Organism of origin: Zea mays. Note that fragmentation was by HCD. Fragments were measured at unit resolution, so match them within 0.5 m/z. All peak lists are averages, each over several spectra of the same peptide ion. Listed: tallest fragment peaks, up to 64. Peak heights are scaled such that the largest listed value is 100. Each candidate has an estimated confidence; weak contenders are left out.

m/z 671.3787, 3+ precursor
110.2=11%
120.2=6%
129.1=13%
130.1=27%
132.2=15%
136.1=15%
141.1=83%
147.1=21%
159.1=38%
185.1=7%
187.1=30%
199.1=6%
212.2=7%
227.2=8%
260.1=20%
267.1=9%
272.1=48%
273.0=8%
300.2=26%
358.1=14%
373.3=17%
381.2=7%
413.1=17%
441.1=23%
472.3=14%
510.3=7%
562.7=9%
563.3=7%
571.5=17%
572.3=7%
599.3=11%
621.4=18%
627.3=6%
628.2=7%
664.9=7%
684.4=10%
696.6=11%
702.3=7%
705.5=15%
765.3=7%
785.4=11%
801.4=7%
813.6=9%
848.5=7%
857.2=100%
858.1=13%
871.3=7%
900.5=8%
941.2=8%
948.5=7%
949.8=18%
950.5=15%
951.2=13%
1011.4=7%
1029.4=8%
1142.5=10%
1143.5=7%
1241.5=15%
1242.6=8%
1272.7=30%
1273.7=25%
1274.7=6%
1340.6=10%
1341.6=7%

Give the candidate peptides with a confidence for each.
LWSSEHPNLYTLVVLLK - very strong, 99%

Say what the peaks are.
y(1)-18: 129.1
y(1)-17: 130.1
Y immonium: 136.1
y(1): 147.1
W immonium: 159.1
y(3)^2: 187.1
y(2): 260.1
a(2): 272.1
b(2): 300.2
y(3): 373.3
y(4): 472.3
y(5): 571.5
y(5) iso1: 572.3
b(11)^2: 664.9
y(6): 684.4
y(12)-18^2: 696.6
y(12)^2: 705.5
y(7): 785.4
y(14)^2: 813.6
y(15)^2: 857.2
y(16)-18^2: 941.2
y(8): 948.5
y(16)^2: 949.8
y(11): 1272.7
y(11) iso1: 1273.7

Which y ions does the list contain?
y1, y2, y3, y4, y5, y6, y7, y8, y11, y12, y14, y15 and y16.

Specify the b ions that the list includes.
b2 and b11.

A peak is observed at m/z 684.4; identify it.
Peak m/z 684.4 -> y(6): the last 6 residues (LVVLLK), charge 1+.